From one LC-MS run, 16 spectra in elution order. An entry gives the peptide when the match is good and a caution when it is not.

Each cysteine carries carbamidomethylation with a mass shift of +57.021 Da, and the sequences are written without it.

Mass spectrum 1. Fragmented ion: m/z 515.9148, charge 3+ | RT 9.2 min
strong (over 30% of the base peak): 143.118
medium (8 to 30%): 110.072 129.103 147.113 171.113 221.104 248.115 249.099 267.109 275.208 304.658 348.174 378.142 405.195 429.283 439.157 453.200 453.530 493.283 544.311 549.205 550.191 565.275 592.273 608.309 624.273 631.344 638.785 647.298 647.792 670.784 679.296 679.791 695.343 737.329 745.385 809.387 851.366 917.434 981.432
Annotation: -
Candidate peptides: not identified

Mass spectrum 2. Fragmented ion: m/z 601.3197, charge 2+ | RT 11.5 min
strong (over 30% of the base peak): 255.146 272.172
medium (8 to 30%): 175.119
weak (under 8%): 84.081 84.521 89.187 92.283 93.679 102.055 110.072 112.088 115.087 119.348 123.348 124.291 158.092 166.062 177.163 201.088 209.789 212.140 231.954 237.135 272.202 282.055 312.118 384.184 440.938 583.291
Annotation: -
Candidate peptides: no reliable match

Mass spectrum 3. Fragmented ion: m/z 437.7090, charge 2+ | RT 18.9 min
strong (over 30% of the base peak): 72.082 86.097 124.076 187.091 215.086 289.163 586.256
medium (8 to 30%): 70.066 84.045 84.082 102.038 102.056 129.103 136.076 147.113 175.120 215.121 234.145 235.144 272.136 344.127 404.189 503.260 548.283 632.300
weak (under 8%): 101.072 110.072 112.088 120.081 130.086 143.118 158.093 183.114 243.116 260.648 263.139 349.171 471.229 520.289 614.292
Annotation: 175.12 [y1 +R], 289.16 [y2 +N], 404.19 [y3 +D], 503.26 [y4 +V], 471.23 [b4], 586.26 [b5 +D], 158.09 [y1-NH3], 272.14 [y2-NH3], 72.08 [imm. V], 84.05 [imm. Q-NH3], 101.07 [imm. Q], 112.09 [imm. R-NH3]
Candidate peptides:
* WQGVDNR, low, 40%

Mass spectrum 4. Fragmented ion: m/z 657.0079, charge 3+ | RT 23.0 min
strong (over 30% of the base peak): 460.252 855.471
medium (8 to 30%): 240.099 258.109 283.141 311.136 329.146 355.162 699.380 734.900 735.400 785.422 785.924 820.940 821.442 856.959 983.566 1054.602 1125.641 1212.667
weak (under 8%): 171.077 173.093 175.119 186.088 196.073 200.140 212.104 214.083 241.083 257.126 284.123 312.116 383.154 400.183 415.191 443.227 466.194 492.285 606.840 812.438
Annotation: -
Candidate peptides: unassigned

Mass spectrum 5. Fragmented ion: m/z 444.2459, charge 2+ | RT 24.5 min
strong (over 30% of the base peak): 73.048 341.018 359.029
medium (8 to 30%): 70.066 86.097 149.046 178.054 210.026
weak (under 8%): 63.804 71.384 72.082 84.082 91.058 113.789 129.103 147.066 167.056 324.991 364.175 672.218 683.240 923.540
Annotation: -
Candidate peptides: unidentified

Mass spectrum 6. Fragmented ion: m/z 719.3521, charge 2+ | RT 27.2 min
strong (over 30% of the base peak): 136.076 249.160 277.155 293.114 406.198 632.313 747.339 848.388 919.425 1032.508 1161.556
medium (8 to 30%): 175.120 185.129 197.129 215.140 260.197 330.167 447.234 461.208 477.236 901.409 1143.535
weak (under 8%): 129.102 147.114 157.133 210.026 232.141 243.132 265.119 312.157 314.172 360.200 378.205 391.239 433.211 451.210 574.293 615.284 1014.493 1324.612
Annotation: -
Candidate peptides: unidentified

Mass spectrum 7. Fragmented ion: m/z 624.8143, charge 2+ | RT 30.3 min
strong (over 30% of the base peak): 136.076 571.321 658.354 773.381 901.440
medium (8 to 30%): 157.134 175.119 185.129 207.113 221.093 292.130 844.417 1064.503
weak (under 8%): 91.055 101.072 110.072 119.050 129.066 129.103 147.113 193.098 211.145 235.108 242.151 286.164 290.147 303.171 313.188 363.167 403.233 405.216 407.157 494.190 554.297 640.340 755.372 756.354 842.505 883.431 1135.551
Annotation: 175.12 [y1 +R], 844.42 [y6], 901.44 [y7 +G], 235.11 [b2 +FS], 405.22 [b4 +LG], 883.43 [y7-H2O], 207.11 [a2]
Candidate peptides:
* FSLGKFSCFR, moderate, 65%

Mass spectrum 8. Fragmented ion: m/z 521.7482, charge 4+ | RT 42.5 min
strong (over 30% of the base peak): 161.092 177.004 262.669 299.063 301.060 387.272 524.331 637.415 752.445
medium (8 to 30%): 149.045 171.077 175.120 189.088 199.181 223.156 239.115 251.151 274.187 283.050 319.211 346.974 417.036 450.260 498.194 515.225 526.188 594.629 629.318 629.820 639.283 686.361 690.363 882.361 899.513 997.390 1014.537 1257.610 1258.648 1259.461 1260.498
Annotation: -
Candidate peptides: none found

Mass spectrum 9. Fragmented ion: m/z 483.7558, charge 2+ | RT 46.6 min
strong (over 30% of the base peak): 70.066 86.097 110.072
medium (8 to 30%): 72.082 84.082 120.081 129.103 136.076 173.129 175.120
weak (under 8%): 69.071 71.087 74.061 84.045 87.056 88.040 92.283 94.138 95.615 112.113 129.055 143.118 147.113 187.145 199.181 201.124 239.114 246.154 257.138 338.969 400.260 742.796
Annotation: -
Candidate peptides: no confident match

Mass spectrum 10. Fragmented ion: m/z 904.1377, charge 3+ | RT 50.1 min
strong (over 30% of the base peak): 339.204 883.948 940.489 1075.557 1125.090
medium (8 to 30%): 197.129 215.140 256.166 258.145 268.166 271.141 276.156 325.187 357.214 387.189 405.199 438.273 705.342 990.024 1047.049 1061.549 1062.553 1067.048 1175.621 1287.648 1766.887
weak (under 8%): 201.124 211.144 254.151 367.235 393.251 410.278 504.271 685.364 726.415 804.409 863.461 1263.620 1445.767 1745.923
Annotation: -
Candidate peptides: no reliable match

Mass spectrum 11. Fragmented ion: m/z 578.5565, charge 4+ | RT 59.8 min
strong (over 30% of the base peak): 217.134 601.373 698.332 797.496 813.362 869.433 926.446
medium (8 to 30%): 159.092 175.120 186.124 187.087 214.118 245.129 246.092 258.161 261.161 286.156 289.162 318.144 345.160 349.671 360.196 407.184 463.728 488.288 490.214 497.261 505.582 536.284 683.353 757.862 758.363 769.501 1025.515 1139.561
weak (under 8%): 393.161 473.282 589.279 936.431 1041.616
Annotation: -
Candidate peptides: unassigned

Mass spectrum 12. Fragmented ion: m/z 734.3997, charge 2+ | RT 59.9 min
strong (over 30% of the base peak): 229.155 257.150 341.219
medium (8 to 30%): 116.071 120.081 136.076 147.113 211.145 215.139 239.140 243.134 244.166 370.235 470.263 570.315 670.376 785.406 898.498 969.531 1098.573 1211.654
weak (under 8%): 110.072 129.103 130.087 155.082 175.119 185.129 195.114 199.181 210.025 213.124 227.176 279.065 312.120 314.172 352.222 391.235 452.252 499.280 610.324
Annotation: -
Candidate peptides: unidentified

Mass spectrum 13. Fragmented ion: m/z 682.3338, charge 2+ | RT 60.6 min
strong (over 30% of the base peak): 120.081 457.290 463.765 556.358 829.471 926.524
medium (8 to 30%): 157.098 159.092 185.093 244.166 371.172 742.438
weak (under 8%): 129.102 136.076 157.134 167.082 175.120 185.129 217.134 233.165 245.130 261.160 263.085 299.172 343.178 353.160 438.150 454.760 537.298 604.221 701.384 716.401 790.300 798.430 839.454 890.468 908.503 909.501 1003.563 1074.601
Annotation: -
Candidate peptides: unknown

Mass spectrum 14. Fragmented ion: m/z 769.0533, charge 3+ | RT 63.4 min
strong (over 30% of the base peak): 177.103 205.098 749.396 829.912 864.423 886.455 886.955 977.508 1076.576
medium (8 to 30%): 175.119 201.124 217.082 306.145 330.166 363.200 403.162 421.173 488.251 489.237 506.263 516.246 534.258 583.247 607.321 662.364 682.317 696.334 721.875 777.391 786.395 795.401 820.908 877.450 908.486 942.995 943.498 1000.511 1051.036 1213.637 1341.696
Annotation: 175.12 [y1 +R], 1341.70 [y12], 721.88 [y13^2 +T], 886.46 [y16^2 +DLT], 1000.51 [y18^2 +EV], 1051.04 [y19^2 +T], 662.36 [y12-H2O^2], 877.45 [y16-H2O^2], 886.96 [y16^2 isotope]
Candidate peptides:
* GM[+15.9949]TEVDLTTGSM[+15.9949]VKLSTSFLR, moderate, 70%

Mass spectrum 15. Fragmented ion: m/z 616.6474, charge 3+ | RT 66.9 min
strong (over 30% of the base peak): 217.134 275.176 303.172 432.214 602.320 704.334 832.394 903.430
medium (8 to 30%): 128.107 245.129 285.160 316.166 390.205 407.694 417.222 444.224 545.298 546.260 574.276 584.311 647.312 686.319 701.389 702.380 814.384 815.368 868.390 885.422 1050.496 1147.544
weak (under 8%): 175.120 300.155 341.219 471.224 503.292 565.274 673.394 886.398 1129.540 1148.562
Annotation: 175.12 [y1 +R], 647.31 [b6], 704.33 [b7 +G], 832.39 [b8 +Q], 1050.50 [b10 +FA], 686.32 [b7-H2O], 814.38 [b8-H2O], 815.37 [b8-NH3]
Candidate peptides:
* SDFSLPGQFALPGDIAGR, very low, 30%
* LTSDNLSTIASQQGEQR, very low, 25%
More than one sequence is compatible with the scan.

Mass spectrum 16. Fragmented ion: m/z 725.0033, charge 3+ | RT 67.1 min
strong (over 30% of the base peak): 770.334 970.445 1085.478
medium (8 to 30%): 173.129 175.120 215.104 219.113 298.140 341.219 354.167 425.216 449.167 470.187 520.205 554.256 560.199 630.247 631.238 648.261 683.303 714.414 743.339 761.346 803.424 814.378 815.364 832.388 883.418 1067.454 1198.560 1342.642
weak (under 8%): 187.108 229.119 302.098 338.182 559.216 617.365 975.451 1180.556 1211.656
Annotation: -
Candidate peptides: unidentified

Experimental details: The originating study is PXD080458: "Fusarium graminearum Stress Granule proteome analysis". Organism of origin: Fusarium graminearum. Recorded for this sample: extract: stress granule-enriched fraction. Enzymatic digestion was performed using trypsin. The instrument in this experiment was Q Exactive.